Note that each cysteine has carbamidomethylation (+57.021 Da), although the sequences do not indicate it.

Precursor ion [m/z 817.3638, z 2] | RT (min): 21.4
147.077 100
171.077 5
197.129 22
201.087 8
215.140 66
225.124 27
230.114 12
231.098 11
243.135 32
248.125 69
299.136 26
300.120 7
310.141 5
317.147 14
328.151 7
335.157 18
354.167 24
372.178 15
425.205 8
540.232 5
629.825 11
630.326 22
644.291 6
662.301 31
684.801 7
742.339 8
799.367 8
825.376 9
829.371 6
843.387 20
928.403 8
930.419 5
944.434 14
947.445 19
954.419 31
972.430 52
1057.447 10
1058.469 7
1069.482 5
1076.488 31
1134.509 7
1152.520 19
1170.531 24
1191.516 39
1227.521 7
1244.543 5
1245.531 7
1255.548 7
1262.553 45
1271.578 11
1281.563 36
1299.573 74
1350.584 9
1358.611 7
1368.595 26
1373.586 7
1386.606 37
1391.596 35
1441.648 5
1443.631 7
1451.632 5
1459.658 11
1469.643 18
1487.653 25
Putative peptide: ELEADEREPTESTQ - firm, 99%
Chemical formula: C65H104N18O31
Precursor error: +1.0 ppm
Share of listed intensity explained: 86%
Bond coverage: 12 of 13
Protein match: Angiotensinogen (AGT, P01019)
Neutral mass: 1632.713 Da
Stretches of unproven order: E1-L2
Fragment assignments:
147.077 100 y1+
171.077 5 none
197.129 22 none
201.087 8 internal EA
215.140 66 a2+
225.124 27 b2-H2O+
230.114 12 y2-H2O+
231.098 11 y2-NH3+
243.135 32 b2+
248.125 69 y2+
299.136 26 none
300.120 7 none
310.141 5 internal EPT-H2O
317.147 14 y3-H2O+
328.151 7 internal EPT
335.157 18 y3+
354.167 24 b3-H2O+
372.178 15 b3+
425.205 8 b4-H2O+
540.232 5 b5-H2O+
629.825 11 none
630.326 22 none
644.291 6 y6-H2O+
662.301 31 y6+
684.801 7 b12-H2O++
742.339 8 none
799.367 8 none
825.376 9 b7-H2O+
829.371 6 none
843.387 20 b7+
928.403 8 none
930.419 5 y8-NH3+
944.434 14 a8+
947.445 19 y8+
954.419 31 b8-H2O+
972.430 52 b8+
1057.447 10 none
1058.469 7 y9-H2O+
1069.482 5 b9+
1076.488 31 y9+
1134.509 7 none
1152.520 19 b10-H2O+
1170.531 24 b10+
1191.516 39 y10+
1227.521 7 none
1244.543 5 y11-H2O+
1245.531 7 y11-NH3+
1255.548 7 none
1262.553 45 y11+
1271.578 11 a11+
1281.563 36 b11-H2O+
1299.573 74 b11+
1350.584 9 none
1358.611 7 a12+
1368.595 26 b12-H2O+
1373.586 7 y12-H2O+
1386.606 37 b12+
1391.596 35 y12+
1441.648 5 none
1443.631 7 none
1451.632 5 none
1459.658 11 a13+
1469.643 18 b13-H2O+
1487.653 25 b13+

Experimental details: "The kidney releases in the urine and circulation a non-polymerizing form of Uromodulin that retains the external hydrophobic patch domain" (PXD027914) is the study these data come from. Sample species: Homo sapiens. Digest: chymotrypsin. Ions fragmented via HCD.